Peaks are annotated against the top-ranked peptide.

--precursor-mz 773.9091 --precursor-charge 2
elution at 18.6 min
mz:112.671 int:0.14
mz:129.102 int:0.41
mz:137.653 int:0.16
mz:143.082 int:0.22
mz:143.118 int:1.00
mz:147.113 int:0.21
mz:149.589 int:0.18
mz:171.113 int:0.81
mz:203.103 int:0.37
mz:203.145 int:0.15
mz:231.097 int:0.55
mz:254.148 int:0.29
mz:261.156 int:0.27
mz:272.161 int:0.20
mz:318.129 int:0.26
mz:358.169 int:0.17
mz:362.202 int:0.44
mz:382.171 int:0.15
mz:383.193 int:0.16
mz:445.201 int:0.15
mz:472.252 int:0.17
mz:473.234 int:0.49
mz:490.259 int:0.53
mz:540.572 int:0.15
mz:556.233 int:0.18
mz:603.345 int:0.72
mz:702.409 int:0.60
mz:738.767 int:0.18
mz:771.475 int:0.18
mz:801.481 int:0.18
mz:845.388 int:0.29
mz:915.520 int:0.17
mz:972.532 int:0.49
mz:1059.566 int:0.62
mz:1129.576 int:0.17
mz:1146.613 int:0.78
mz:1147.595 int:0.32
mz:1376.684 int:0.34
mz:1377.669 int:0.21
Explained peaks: 147.113: y1 +K; 261.156: y2 +N; 362.202: y3 +T; 490.259: y4 +Q; 603.345: y5 +I; 702.409: y6 +V; 801.481: y7 +V; 915.520: y8 +N; 972.532: y9 +G; 1059.566: y10 +S; 1146.613: y11 +S; 1376.684: y13 +TE; 171.113: b2 +AV; 272.161: b3 +T; 845.388: b9; 129.102: y1-H2O; 472.252: y4-H2O; 473.234: y4-NH3; 1129.576: y11-NH3; 254.148: b3-H2O; 383.193: b4-H2O; 143.118: a2; 203.103: int(TE-CO); 231.097: int(TE); 318.129: int(TES); 358.169: int(SGNV)
Ranking: {"AVTESSGNVVIQTNK": 0.99}
Precursor mass error: +2.5 ppm
Protein match: Ricin-type beta-trefoil lectin domain protein (HMP0721_0571, E6MEY8)
Residues: 416-430
Taxon: Pseudoramibacter alactolyticus
Order not shown by the fragments: A1-V2

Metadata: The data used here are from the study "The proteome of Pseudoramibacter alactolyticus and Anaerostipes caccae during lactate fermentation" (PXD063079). Species listed for the study: Anaerostipes caccae and Pseudoramibacter alactolyticus. The digestion used trypsin. Precursors were fragmented using HCD; instrument: Q Exactive.